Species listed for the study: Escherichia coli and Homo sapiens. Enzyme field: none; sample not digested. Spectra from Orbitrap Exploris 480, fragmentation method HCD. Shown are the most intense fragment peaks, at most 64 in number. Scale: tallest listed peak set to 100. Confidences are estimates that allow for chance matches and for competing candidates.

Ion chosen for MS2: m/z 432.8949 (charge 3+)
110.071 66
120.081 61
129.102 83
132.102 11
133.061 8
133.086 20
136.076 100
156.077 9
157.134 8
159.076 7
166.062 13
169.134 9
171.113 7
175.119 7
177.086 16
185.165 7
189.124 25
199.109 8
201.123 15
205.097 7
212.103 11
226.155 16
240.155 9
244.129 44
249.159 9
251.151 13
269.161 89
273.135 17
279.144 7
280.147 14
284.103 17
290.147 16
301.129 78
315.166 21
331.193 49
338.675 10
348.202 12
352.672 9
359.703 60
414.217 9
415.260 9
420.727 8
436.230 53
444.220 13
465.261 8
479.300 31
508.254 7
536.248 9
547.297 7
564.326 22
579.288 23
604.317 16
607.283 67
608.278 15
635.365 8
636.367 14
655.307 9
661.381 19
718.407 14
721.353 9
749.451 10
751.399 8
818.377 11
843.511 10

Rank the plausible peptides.
YSREAPNPIHL
Probability correct: 99%
Not ruled out: none

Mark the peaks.
110.071: imm H | 132.102: y1 | 136.076: imm Y | 240.155: y4 2+ | 251.151: y2-H2O | 269.161: y2 | 348.202: int PIH | 352.672: b6 2+ | 444.220: int SREA | 479.300: y4 | 508.254: a4 | 536.248: b4 | 579.288: a5 | 607.283: b5 | 818.377: b7

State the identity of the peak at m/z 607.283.
The annotation at m/z 607.283 is b5, which stands for the first 5 residues (YSREA), charge 1+.

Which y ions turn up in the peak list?
y1, y2 and y4.

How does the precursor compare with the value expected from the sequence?
A theoretical m/z of 432.8947 puts the error at +0.5 ppm.